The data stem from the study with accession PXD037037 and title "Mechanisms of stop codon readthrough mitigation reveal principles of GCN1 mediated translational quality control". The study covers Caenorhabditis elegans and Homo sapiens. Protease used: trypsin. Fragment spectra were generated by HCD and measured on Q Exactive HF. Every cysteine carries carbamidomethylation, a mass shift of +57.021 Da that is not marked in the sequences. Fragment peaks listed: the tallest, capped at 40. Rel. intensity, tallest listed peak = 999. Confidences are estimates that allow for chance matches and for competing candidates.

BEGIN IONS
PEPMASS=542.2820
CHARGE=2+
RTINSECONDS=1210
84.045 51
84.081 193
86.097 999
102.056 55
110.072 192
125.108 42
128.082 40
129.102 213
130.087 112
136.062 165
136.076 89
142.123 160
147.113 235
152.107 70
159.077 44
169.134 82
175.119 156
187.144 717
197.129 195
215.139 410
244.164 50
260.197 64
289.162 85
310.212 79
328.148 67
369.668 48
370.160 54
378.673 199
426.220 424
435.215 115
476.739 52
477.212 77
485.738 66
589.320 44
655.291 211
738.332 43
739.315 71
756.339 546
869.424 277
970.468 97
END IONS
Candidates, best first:
1. LTITNDHNR - 0.99
Modifications: none
Calculated mass: 1082.5469 Da
Protein match: Endoplasmic reticulum chaperone BiP homolog (hsp-4, P20163)
Position in protein: 526-534
Measured neutral mass: 1082.549 Da
Assignments:
y1 175.119
y2 289.162
y3 426.220
y5 655.291
y5^2+ 328.148
y6 756.339
y6^2+ 378.673
y7 869.424
y7^2+ 435.215
y8 970.468
y8^2+ 485.738
b2 215.139
y6-H2O 738.332
y6-NH3 739.315
y6-H2O^2+ 369.668
y6-NH3^2+ 370.160
y8-H2O^2+ 476.739
b2-H2O 197.129
b3-H2O 310.212
a2 187.144
Imm-L/I 86.097
Imm-H 110.072